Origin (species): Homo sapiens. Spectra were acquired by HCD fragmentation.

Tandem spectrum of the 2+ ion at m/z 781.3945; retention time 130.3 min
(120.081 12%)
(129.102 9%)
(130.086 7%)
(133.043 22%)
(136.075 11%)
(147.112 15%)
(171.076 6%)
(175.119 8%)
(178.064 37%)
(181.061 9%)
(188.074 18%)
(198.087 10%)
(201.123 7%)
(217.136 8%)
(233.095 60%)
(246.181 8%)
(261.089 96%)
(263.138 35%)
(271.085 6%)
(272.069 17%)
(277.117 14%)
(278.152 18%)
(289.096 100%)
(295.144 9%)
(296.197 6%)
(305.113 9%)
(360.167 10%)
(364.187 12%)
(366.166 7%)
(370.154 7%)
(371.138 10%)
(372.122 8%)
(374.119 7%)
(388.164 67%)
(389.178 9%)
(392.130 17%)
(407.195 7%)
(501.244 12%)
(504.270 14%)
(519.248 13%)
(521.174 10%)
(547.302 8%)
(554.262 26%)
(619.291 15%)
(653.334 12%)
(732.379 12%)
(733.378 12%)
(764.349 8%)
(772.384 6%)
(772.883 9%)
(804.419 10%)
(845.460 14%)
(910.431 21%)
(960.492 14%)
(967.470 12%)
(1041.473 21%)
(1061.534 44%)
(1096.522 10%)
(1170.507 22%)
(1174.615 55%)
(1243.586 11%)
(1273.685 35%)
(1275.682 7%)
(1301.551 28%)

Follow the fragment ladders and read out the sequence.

In neutral form, the 2+ precursor at m/z 781.3945 has a mass of 1560.774 Da.

Stepping through the y ions from the C-terminus, beginning from water plus a proton (19.018):
y1 147.112: +128.094 = K
y2 246.181: +99.069 = V
y4 504.270: +258.089 = perhaps E + E
y5 619.291: +115.021 = D
y6 732.379: +113.088 = L/I
y7 845.460: +113.081 = L/I
y8 960.492: +115.032 = D
y9 1061.534: +101.042 = T
y10 1174.615: +113.081 = L/I
y11 1273.685: +99.070 = V
What is left from the last y ion to MH+: 288.10 = maybe C(+57.02) + Q; order not shown

b fragments, read from the N-terminus, starting with one proton (1.007):
b2 289.096: +288.089 = maybe C(+57.02) + Q; order not shown
b3 388.164: +99.068 = V
b4 501.244: +113.080 = L/I

Result: [288.089]VLTDLLD[258.089]VK, incomplete where a mass is shown. Read L as L or I.

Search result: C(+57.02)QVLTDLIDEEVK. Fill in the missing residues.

C(+57.02)Q weighs 288.089, for the gap of 288.089.
EE weighs 258.085, for the gap of 258.089.
The whole peptide comes to 1560.771 Da, against 1560.774 measured.

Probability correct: 99%
Peak annotations:
129.102	y1-H2O+
130.086	y1-NH3+
133.043	a1+
147.112	y1+
246.181	y2+
271.085	b2-H2O+
272.069	b2-NH3+
289.096	b2+
360.167	a3+
370.154	b3-H2O+
371.138	b3-NH3+
374.119	internal DEE
388.164	b3+
501.244	b4+
504.270	y4+
619.291	y5+
732.379	y6+
772.384	parent-H2O++
772.883	parent-NH3++
845.460	y7+
960.492	y8+
1061.534	y9+
1174.615	y10+
1273.685	y11+
Probably co-isolated: MEMEMEQVFEMK, charge 2, m/z 781.32; its peaks: b2+ 261.089, y2+ 278.152, b3+ 392.130, y3+ 407.195, b4+ 521.174, y4+ 554.262, y5+ 653.334, y7+ 910.431, y8+ 1041.473, y9+ 1170.507, y10+ 1301.551